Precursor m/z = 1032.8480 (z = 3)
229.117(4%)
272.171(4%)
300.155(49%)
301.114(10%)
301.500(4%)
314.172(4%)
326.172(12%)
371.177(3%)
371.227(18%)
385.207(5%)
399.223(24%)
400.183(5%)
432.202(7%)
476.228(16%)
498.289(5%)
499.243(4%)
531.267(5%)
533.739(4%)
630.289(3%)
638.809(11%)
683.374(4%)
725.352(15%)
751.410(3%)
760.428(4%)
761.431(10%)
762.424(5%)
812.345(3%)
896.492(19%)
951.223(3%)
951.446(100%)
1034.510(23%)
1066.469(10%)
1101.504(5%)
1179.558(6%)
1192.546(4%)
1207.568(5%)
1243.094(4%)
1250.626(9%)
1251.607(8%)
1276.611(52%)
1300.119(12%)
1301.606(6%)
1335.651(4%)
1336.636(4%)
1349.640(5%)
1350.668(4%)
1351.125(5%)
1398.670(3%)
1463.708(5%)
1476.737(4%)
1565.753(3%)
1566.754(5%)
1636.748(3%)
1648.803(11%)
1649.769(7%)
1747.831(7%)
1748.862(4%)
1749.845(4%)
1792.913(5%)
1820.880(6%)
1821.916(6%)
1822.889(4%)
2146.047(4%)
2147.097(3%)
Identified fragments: 272.171 -> y2 +PR | 432.202 -> y3 +C[Carbamidomethyl] | 531.267 -> y4 +V | 725.352 -> y6 +GH | 951.446 -> y8 +PE | 476.228 -> y8²⁺ | 1066.469 -> y9 +D | 533.739 -> y9²⁺ | 1179.558 -> y10 +L | 1276.611 -> y11 +P | 638.809 -> y11²⁺ | 1476.737 -> y13 +SL | 1636.748 -> y14 +C[Carbamidomethyl] | 1749.845 -> y15 +L | 1207.568 -> y21²⁺ | 1243.094 -> y22²⁺ +A | 1300.119 -> y23²⁺ +N | 1349.640 -> y24²⁺ +V | 300.155 -> b3 +ALD | 399.223 -> b4 +V | 498.289 -> b5 +V | 683.374 -> b7 +NA | 896.492 -> b9 +GR | 1250.626 -> b12 +PPC[Carbamidomethyl] | 2146.047 -> b20 | 630.289 -> y11-NH3²⁺ | 371.227 -> a4 | 229.117 -> int LD | 314.172 -> int DVV | 326.172 -> int PLD | 371.177 -> int C[Carbamidomethyl]PL
Peptide matches: {"ALDVVNAGRPPC[Carbamidomethyl]PLC[Carbamidomethyl]SLPLDPEGHVC[Carbamidomethyl]PR": "99%"}
Modifications: carbamidomethylation on C12, carbamidomethylation on C15 and carbamidomethylation on C26; Monoisotopic mass: 3095.5103 Da; Precursor mass error: +3.8 ppm; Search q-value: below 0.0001; Measured neutral mass: 3095.522 Da

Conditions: The biological source of the sample is Streptomyces peucetius subsp. caesius. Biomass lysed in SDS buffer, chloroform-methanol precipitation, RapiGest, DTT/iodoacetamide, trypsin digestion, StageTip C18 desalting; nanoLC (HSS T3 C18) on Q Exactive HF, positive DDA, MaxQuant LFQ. Enzyme used for proteolysis: trypsin. MS/MS on Q Exactive HF, fragmentation by HCD.